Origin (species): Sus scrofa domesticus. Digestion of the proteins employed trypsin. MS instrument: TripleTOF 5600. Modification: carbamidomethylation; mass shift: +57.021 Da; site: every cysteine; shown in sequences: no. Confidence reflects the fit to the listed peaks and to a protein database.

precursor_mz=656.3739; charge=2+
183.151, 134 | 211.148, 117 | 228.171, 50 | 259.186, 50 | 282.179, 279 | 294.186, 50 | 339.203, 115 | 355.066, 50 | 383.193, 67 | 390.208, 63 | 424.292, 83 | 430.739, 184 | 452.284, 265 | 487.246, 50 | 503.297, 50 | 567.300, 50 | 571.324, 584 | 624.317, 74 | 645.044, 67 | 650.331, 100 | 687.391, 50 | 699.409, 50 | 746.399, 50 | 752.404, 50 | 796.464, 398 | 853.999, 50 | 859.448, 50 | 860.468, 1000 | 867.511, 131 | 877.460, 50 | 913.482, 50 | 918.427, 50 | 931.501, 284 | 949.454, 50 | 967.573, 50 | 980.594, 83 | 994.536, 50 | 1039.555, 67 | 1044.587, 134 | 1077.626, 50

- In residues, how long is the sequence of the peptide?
  Peptide length = 12 residues.

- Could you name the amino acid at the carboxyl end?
  Arginine (R)

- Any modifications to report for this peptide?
  Yes, the peptide is modified: oxidation on M8.

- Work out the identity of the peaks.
  y3 = 390.208, y4 = 503.297, y5 = 650.331, y7 = 860.468, y7²⁺ = 430.739, y8 = 931.501, y9 = 1044.587, y10²⁺ = 571.324, b5 = 452.284, y6-NH3 = 746.399, y7-CH4SO = 796.464, y8-CH4SO = 867.511, y8-H2O = 913.482, y9-CH4SO = 980.594, a5 = 424.292, internal PLA = 282.179

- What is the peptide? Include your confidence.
  GLPLAPIM[+15.9949]ISQR
Certainty: 99%
Next best: none

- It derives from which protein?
  Testis expressed basic protein 1 (TSBP1, F1RQ56), residues 150 to 161; number of other genes with the same peptide: 7.

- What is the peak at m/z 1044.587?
  m/z 1044.587 is assigned as y9, that is, the last 9 residues (LAPIMISQR), charge 1+.